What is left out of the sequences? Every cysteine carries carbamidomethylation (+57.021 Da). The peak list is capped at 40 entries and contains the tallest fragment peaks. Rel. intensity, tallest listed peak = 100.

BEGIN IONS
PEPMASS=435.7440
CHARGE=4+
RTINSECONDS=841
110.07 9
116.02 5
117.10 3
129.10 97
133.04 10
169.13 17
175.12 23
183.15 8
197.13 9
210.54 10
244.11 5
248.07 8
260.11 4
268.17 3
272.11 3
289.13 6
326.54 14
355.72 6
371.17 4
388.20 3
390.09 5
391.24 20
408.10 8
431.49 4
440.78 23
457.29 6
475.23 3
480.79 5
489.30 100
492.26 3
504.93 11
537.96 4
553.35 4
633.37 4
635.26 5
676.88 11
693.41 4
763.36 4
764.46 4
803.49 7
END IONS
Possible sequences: {"KVCSCKPVAPRPGKR": "secure"}
PTMs: only the fixed ones | Elemental formula: C73H130N26O19S2 | Matched intensity: 69% | Bond coverage: 11 of 14 | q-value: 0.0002 | Precursor neutral mass: 1738.947 Da
Explained peaks:
175.12	y1 +R
457.29	y4 +PGK
355.72	y6²⁺ +PR
391.24	y7²⁺ +A
440.78	y8²⁺ +V
489.30	y9²⁺ +P
326.54	y9³⁺
553.35	y10²⁺ +K
633.37	y11²⁺ +C
676.88	y12²⁺ +S
504.93	y13³⁺ +C
537.96	y14³⁺ +V
388.20	b3 +KVC
475.23	b4 +S
635.26	b5 +C
763.36	b6 +K
693.41	y6-NH3
764.46	y7-NH3
480.79	y9-NH3²⁺
371.17	b3-NH3
431.49	precursor-NH3⁴⁺
169.13	internal-PV-CO
197.13	internal-PV
248.07	internal-CS
260.11	internal-VC
268.17	internal-PVA
289.13	internal-CK
390.09	internal-CSC-H2O
408.10	internal-CSC
133.04	C(cam) immonium

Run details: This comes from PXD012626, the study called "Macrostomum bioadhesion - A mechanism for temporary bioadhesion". Sample organism: Macrostomum lignano. Sample conditions: strain: DV1; material: tail tissue; extract: deglycosylated. Protease: trypsin. Fragment spectra were generated by HCD and measured on Q Exactive.